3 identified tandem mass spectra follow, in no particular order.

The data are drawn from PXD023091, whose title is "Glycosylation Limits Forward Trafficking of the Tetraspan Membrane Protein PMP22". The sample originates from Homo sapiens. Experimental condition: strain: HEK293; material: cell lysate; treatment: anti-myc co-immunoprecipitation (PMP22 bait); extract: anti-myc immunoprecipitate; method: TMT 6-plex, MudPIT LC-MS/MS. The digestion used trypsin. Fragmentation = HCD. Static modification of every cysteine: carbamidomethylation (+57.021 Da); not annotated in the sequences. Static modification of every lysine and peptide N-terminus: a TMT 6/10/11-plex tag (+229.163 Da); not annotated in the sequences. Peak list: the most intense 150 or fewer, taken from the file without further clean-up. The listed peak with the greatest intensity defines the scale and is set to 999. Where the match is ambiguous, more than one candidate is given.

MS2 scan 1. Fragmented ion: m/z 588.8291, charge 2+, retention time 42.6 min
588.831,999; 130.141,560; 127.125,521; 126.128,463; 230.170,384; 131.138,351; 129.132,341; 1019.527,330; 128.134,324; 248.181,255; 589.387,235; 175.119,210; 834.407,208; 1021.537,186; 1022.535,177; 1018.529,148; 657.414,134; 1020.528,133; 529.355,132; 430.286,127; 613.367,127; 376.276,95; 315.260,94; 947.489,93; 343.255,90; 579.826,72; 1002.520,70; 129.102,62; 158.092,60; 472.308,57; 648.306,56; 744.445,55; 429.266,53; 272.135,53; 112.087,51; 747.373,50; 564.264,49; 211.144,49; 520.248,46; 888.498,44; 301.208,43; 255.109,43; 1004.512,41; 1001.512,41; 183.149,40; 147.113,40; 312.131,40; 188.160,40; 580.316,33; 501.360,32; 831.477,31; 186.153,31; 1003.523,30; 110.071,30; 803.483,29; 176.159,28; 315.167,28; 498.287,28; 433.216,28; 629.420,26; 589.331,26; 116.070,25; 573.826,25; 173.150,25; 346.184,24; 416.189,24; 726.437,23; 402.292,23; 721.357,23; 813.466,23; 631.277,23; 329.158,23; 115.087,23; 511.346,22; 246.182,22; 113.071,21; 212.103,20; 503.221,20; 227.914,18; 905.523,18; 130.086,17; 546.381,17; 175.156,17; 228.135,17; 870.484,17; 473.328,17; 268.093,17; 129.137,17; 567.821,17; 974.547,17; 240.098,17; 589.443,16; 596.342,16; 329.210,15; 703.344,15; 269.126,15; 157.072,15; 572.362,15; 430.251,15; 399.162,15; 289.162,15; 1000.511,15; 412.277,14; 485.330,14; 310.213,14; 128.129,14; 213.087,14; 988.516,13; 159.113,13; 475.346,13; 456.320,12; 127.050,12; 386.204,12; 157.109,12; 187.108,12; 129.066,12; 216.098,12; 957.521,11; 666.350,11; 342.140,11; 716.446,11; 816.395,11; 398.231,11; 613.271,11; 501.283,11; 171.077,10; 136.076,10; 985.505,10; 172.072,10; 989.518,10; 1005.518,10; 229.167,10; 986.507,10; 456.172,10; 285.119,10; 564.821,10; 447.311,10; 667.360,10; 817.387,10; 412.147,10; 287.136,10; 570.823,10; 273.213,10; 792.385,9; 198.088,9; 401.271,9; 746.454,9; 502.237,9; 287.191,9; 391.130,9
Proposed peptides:
* LSVQSSGNR - very strong, 99%
Monoisotopic mass: 1175.6461 Da | Source protein: Exocyst complex component 1 (EXOC1, Q9NV70) | Location: 477-485 | Precursor neutral mass: 1175.644 Da
Matched peaks:
  588.831 p^2
  130.141 reporter ion
  127.125 reporter ion
  126.128 reporter ion
  230.170 tag ion
  131.138 reporter ion
  129.132 reporter ion
  128.134 reporter ion
  175.119 y1
  834.407 y8
  657.414 b4
  529.355 b3
  430.286 b2
  315.260 a1
  343.255 b1
  579.826 p-18^2
  158.092 y1-17
  648.306 y6
  744.445 b5
  272.135 y2-17
  112.087 imm R-17
  747.373 y7
  520.248 y5
  888.498 b7
  580.316 p-17^2
  501.360 a3
  831.477 b6
  803.483 a6
  315.167 int(SVQ)
  433.216 y4
  629.420 a4
  589.331 p^2 iso1
  346.184 y3
  416.189 y4-17
  726.437 b5-18
  402.292 a2
  813.466 b6-18
  631.277 y6-17
  329.158 y3-17
  511.346 b3-18
  503.221 y5-17
  870.484 b7-18
  129.137 reporter ion
  289.162 y2
  412.277 b2-18
  128.129 reporter ion
  157.109 y1-18
  716.446 a5
  816.395 y8-18
  817.387 y8-17
  502.237 y5-18

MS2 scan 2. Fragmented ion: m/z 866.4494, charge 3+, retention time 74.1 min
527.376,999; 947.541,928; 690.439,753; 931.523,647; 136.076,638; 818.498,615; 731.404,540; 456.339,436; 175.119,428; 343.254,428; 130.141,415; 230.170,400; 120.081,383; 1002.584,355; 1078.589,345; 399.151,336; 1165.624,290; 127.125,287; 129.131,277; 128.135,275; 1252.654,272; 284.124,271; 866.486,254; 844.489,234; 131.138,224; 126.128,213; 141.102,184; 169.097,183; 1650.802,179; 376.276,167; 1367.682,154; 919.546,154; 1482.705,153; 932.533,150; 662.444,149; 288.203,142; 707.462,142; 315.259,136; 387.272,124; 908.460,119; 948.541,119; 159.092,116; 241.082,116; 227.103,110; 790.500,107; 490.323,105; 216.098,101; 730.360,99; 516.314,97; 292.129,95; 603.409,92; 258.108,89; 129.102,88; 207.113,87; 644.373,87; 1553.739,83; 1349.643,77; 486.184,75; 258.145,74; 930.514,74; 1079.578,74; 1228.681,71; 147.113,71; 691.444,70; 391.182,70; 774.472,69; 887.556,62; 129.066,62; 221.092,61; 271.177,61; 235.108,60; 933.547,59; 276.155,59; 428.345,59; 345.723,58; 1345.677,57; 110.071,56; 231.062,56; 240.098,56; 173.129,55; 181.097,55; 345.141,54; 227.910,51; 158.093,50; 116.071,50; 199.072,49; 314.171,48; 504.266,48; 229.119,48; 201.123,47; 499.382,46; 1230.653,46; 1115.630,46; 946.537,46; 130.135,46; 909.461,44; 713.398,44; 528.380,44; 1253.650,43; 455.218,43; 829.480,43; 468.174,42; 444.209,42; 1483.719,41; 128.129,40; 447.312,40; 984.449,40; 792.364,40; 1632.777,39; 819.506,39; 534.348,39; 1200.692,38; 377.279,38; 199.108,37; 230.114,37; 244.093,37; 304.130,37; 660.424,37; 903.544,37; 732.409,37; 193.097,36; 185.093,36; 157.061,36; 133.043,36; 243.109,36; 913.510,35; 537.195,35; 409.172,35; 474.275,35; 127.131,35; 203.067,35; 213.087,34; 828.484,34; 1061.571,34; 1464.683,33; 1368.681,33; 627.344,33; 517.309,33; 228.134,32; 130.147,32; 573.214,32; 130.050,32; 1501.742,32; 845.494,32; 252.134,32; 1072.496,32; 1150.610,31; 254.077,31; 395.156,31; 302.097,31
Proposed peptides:
* LIAYQEPADDSSFSLSQEVLR - very strong, 99%
Monoisotopic mass: 2596.3224 Da | Source protein: Stimulator of interferon genes protein (STING1, Q86WV6) | Location: 311-331 | Precursor neutral mass: 2596.326 Da
Matched peaks:
  527.376 b3
  947.541 b6
  690.439 b4
  931.523 y8
  136.076 imm Y
  818.498 b5
  731.404 y6
  456.339 b2
  175.119 y1
  343.254 b1
  130.141 reporter ion
  230.170 tag ion
  120.081 imm F
  1078.589 y9
  399.151 int(PADD)
  1165.624 y10
  127.125 reporter ion
  129.131 reporter ion
  128.135 reporter ion
  1252.654 y11
  284.124 int(PAD)
  844.489 y7
  131.138 reporter ion
  126.128 reporter ion
  141.102 int(PA-28)
  169.097 int(PA)
  1650.802 y15
  1367.682 y12
  919.546 a6
  1482.705 y13
  932.533 y8 iso1
  662.444 a4
  288.203 y2
  315.259 a1
  387.272 y3
  948.541 b6 iso1
  227.103 int(EP)
  790.500 a5
  216.098 int(SQ)
  516.314 y4
  292.129 int(YQ)
  258.108 int(QE)
  207.113 int(AY-28)
  644.373 y5
  1553.739 y14
  486.184 int(PADDS)
  930.514 b6-17
  691.444 b4 iso1
  271.177 y2-17
  235.108 int(AY)
  428.345 a2
  1345.677 b10
  231.062 int(DD)
  240.098 int(QE-18)
  173.129 int(SL-28)
  345.141 int(SQE)
  158.093 y1-17
  229.119 int(EV)
  201.123 int(SL)
  499.382 a3
  1230.653 b9
  1115.630 b8
  130.135 reporter ion
  713.398 y6-18
  528.380 b3 iso1
  1253.650 y11 iso1
  444.209 int(SQEV)
  1483.719 y13 iso1
  128.129 reporter ion
  1632.777 y15-18
  819.506 b5 iso1
  199.108 int(EP-28)
  230.114 int(QE-28)
  732.409 y6 iso1
  913.510 y8-18
  409.172 int(SSFS)
  127.131 reporter ion
  203.067 int(DS)
  1061.571 y9-17
  1368.681 y12 iso1
  627.344 y5-17
  130.147 reporter ion
  573.214 int(PADDSS)
  1501.742 b12-18
  845.494 y7 iso1
  302.097 int(ADD)

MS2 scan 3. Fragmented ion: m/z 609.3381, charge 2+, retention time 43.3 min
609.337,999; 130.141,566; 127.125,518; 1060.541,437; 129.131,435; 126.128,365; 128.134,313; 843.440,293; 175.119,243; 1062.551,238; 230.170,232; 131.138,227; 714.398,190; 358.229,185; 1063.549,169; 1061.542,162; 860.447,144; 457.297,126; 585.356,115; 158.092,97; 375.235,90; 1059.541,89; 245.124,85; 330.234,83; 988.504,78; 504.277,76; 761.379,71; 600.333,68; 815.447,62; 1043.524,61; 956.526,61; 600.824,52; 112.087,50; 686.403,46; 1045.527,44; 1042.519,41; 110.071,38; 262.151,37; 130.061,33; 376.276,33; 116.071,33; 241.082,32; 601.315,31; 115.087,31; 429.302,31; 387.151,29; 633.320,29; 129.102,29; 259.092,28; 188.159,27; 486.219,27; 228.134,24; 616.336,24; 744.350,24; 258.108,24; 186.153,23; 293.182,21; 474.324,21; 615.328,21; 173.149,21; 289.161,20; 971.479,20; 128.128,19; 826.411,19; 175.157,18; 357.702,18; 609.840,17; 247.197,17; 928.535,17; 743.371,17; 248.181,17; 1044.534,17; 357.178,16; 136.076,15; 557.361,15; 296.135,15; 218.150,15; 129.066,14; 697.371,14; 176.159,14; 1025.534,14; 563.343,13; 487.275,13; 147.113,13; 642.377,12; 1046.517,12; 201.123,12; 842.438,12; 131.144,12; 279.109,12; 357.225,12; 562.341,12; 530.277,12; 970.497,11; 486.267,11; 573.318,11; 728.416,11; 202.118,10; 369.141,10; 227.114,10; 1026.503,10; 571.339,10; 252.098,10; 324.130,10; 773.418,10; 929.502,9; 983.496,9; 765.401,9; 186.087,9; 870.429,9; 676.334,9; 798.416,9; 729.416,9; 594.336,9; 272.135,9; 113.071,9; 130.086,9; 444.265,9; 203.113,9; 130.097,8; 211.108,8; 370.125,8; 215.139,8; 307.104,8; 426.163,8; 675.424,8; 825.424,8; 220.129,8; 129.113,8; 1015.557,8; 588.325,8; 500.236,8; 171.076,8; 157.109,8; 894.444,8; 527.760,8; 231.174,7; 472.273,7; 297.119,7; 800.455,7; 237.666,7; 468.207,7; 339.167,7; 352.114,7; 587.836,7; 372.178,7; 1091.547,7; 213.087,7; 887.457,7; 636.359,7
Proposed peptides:
* QVQEEISR - very strong, 99%
Monoisotopic mass: 1216.6615 Da | Source protein: Nucleoporin p58/p45 (NUP58, Q9BVL2) | Location: 267-274 | Precursor neutral mass: 1216.662 Da
Matched peaks:
  609.337 p^2
  130.141 reporter ion
  127.125 reporter ion
  129.131 reporter ion
  126.128 reporter ion
  128.134 reporter ion
  843.440 b5
  175.119 y1
  230.170 tag ion
  131.138 reporter ion
  714.398 b4
  358.229 b1
  860.447 y7
  457.297 b2
  585.356 b3
  158.092 y1-17
  375.235 y3
  245.124 y2-17
  330.234 a1
  504.277 y4
  761.379 y6
  600.333 p-18^2
  815.447 a5
  956.526 b6
  600.824 p-17^2
  112.087 imm R-17
  686.403 a4
  262.151 y2
  241.082 int(EE-18)
  429.302 a2
  387.151 int(QEE)
  633.320 y5
  259.092 int(EE)
  486.219 int(VQEE)
  228.134 int(VQ)
  744.350 y6-17
  258.108 int(QE)
  128.128 reporter ion
  826.411 b5-17
  609.840 p^2 iso1
  928.535 a6
  743.371 y6-18
  357.178 int(VQE)
  557.361 a3
  697.371 b4-17
  201.123 int(IS)
  842.438 y7-18
  131.144 reporter ion
  357.225 y3-18
  486.267 y4-18
  369.141 int(QEE-18)
  825.424 b5-18
  129.113 imm R
  500.236 int(QEEI)
  157.109 y1-18
  231.174 tag ion iso1
  339.167 int(VQE-18)
  372.178 int(EEI)